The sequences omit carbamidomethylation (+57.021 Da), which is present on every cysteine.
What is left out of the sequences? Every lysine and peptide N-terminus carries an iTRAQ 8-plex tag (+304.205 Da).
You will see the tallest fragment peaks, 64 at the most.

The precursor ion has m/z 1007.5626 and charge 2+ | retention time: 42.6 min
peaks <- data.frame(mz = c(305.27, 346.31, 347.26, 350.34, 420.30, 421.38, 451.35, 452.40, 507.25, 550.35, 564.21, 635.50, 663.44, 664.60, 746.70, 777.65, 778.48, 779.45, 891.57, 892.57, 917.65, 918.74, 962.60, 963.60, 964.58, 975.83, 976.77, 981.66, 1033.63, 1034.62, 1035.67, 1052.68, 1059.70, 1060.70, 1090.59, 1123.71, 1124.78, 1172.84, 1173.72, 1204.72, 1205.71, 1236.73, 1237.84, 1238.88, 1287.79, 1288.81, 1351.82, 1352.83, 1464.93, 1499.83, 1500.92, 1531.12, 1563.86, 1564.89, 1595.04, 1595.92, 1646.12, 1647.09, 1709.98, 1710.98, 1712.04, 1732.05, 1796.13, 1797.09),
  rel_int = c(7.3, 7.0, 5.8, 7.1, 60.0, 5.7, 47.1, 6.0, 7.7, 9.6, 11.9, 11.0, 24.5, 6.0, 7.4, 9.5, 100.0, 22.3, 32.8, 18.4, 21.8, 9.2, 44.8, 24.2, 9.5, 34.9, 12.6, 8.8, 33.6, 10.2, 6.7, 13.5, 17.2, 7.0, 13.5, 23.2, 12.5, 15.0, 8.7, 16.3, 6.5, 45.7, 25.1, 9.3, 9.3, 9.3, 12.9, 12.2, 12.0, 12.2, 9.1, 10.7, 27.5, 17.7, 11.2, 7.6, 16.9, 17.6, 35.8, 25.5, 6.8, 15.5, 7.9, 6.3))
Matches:
1) DSGVDIAAGNM(+15.99)LVK - very likely, 90%
Formula: C72[13C]14H148N22[15N]2O28S; Theoretical neutral mass: 2013.1026 Da; Error: +4.0 ppm; Explained intensity: 63%; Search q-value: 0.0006; Protein match: Trifunctional purine biosynthetic protein adenosine-3 (Gart, A6JLG8); Protein positions: 439-452; Measured neutral mass: 2013.111 Da; Order not fixed by the main ion series: M11-L12
Peak identities:
451.35  y1
550.35  y2
981.66  y6
1052.68  y7
1123.71  y8
1236.73  y9
1351.82  y10
1595.04  y13
420.30  b1
507.25  b2
564.21  b3
778.48  b5
891.57  b6
962.60  b7
1033.63  b8
1090.59  b9
1204.72  b10
1464.93  b12
1563.86  b13
635.50  a4
663.44  b4 or y3
421.38  b1 isotope
452.40  y1 isotope
779.45  b5 isotope
892.57  b6 isotope
1034.62  b8 isotope
1124.78  y8 isotope
1205.71  b10 isotope
1237.84  y9 isotope
1352.83  y10 isotope
1564.89  b13 isotope
1595.92  y13 isotope

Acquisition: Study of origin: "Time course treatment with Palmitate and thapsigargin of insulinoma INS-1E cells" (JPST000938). The sample was obtained from Rattus rattus. Conditions of this sample: material: INS-1E insulinoma cells; strain: INS-1E. The proteins had been digested by trypsin. The peptide ions were fragmented by CID; the mass spectrometer was LTQ Orbitrap Velos. The fragment scans are low resolution (about ±0.5 m/z).